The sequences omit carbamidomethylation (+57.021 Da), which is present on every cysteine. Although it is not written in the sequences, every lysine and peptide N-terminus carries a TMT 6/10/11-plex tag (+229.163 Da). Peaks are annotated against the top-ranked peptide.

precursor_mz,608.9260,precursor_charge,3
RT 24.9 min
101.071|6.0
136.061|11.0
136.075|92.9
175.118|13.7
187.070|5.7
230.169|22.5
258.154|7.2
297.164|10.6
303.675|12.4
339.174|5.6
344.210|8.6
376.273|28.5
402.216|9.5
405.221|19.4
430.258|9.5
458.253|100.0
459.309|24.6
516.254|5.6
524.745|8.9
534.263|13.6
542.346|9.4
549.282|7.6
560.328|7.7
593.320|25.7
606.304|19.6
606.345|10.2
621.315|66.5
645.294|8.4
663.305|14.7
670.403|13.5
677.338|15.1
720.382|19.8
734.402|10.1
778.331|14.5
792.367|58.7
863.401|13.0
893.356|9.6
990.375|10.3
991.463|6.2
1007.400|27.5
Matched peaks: y1 +R at 175.118, b1 +N at 344.210, b2 +N at 458.253, b3 +Y at 621.315, b4 +V at 720.382, y2-98 at 258.154, y3-98 at 405.221, y4-98 at 534.263, y5-98 at 663.305, y6-98 at 778.331, y7-98 at 893.356, y8-98 at 1007.400, a2 at 430.258, a3 at 593.320, immonium Y at 136.075, tag ion at 230.169
Candidate peptides:
  NNYVNDDEEFT[+79.9663]R	confident
Precursor mass error: -0.3 ppm; Share of listed intensity explained: 59%; Bonds covered: 5 of 11; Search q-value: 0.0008; Source protein: Probable serine/threonine-protein kinase CA_C1728 (CA_C1728, Q97IC2); Location: 271-282; Protein's organism: Clostridium acetobutylicum; Precursor neutral mass: 1823.756 Da; Residues the ladder does not order: N5-T11

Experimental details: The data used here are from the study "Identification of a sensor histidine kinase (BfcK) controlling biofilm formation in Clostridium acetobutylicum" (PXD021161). Sample: Clostridium acetobutylicum. Conditions of this sample: medium: P2 fermentation medium. Protein cleavage by trypsin. The measurements used Q Exactive as the mass spectrometer and HCD for fragmentation.